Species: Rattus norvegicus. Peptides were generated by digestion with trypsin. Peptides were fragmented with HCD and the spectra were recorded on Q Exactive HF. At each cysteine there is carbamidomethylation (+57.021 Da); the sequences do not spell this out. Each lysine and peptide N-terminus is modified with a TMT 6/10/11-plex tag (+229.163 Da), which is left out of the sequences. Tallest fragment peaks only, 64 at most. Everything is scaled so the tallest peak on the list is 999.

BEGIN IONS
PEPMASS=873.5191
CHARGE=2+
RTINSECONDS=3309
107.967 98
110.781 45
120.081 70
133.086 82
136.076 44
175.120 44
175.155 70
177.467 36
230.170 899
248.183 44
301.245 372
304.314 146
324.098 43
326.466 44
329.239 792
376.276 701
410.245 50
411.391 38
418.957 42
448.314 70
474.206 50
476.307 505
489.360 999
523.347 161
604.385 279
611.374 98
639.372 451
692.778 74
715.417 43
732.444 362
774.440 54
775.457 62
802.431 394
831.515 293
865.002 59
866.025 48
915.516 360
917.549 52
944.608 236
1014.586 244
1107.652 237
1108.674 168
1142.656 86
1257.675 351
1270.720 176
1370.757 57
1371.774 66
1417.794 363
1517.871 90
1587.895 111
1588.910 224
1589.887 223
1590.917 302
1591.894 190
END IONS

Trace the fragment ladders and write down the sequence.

The uncharged mass of the precursor at m/z 873.5191 (2+) is 1745.024 Da.

y ladder, starting at 19.018 for water plus a proton, read from the C-terminus:
y1 376.276: +357.258 = K(+229.16)
y2 489.360: +113.084 = L/I
y3 604.385: +115.025 = D
y4 732.444: +128.059 = Q
y5 831.515: +99.071 = V
y6 944.608: +113.093 = L/I
y7 1107.652: +163.044 = Y
y8 1270.720: +163.068 = Y
y9 1417.794: +147.074 = F
Interval from the last y ion to the full peptide (MH+): 328.24 = V with the terminal +229.16

b series | from N-terminus | start H+ (1.007):
b1 329.239: +328.232 = V with the terminal +229.16
b2 476.307: +147.068 = F
b3 639.372: +163.065 = Y
b4 802.431: +163.059 = Y
b5 915.516: +113.085 = L/I
b6 1014.586: +99.070 = V
b7 1142.656: +128.070 = Q
b8 1257.675: +115.019 = D
b9 1370.757: +113.082 = L/I
MH+ - H2O - last b ion: 357.26 = K(+229.16)

Match: VFYYLVQDLK, calculated mass 1745.017 Da. The masses do not tell L from I, so that choice is not read from the ladders.

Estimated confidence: confident, 99%
What each peak is:
120.081	immonium F
136.076	immonium Y
230.170	whole tag
301.245	a1
329.239	b1
376.276	y1
448.314	a2
474.206	FYY internal
476.307	b2
489.360	y2
604.385	y3
611.374	a3
639.372	b3
715.417	y4-NH3
732.444	y4
774.440	a4
802.431	b4
831.515	y5
865.002	precursor-NH3²⁺
915.516	b5
944.608	y6
1014.586	b6
1107.652	y7
1142.656	b7
1257.675	b8
1270.720	y8
1370.757	b9
1417.794	y9